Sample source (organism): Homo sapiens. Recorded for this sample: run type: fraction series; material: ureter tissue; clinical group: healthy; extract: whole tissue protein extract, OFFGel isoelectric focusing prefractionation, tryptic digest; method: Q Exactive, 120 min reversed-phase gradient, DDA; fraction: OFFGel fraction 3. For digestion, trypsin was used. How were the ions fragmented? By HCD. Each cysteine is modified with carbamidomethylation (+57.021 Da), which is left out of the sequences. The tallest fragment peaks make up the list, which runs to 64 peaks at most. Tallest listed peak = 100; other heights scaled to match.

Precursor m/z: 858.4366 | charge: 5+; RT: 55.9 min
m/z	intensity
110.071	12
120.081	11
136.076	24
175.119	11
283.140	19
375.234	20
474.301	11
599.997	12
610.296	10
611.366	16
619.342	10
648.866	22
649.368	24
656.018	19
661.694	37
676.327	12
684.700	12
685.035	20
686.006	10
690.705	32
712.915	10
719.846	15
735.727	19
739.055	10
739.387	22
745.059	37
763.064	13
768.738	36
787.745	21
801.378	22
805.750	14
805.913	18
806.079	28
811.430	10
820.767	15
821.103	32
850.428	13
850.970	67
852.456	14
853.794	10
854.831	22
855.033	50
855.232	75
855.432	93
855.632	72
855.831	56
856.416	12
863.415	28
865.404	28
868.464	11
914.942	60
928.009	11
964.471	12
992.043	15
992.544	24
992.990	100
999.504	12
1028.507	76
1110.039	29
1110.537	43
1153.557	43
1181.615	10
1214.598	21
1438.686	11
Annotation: y17++ 992.99, p-NH3^5 13C2 855.43, y18++ 1028.51, p-NH3^5 13C 855.23, p-NH3^5 13C3 855.63, b14++ 850.97, y15++ 914.94, p-NH3^5 855.03, y20++ 1153.56, y9-NH3 1110.54, b19+++ 745.06, b17+++ 661.69, b20+++ 768.74, b22+++ 13C 821.10, b18+++ 690.71, y19++ 1110.04, y14++ 865.40, y23+++ 863.42, b17++ 13C 992.54, b11++ 13C 649.37, Y immonium 136.08, y13++ 801.38, b11++ 648.87, p-H2O^5 854.83, y10 1214.60, b21+++ 787.75, y3 375.23, internal PGQ 283.14, y5 611.37, y12++ 719.85, b17++ 992.04, b22+++ 820.77, H immonium 110.07, b15+++ 600.00, y16++ 964.47, y8 999.50, y11++ 676.33, F immonium 120.08, y12 1438.69, y1 175.12, b16++ 928.01, y4 474.30, y7 868.46, b23+++ 853.79, y18+++ 686.01, y15+++ 610.30, b12++ 712.92
Best hit: VIDRLSRDELVKFEPGQSYAGVVQYSHSQMQEHVSLR
ID confidence: almost certain
Also possible: none in contention
Formula: C187H295N55O59S | Calculated monoisotopic mass: 4287.1495 Da | Protein's organism: Homo sapiens | Order not shown by the fragments: V1-V11, F13-E14, S28-Q29, Q31-E32, S35-L36